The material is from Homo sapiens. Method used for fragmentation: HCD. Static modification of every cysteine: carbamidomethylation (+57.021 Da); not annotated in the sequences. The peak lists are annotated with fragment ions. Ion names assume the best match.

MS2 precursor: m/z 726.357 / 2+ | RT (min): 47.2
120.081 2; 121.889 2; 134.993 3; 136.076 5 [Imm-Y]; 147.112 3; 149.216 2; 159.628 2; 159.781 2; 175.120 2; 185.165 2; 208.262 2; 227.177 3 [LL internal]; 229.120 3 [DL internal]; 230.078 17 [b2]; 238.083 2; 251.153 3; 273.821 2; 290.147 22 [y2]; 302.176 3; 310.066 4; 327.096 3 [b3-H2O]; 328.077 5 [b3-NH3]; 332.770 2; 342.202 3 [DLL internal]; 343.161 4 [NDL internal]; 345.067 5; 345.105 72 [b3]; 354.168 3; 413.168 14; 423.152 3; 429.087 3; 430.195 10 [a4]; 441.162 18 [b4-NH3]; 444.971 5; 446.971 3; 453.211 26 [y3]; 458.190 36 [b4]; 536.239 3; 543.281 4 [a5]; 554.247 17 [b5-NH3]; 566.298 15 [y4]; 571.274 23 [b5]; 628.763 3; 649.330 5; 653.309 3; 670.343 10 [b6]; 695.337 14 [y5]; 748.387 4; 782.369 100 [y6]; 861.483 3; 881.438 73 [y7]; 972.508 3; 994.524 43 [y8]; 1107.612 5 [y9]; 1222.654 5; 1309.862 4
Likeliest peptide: DNDLLVSELYRD, probability 0.99
Modified residues: none | Formula: C62H98N16O24 | Calculated mass: 1450.6940 Da | Share of listed intensity explained: 83% | Cleavages seen: 9 of 11 | Protein: SH3KBP1-binding protein 1 (SHKBP1, Q8TBC3) | Location: 360-371 | Neutral mass: 1450.699 Da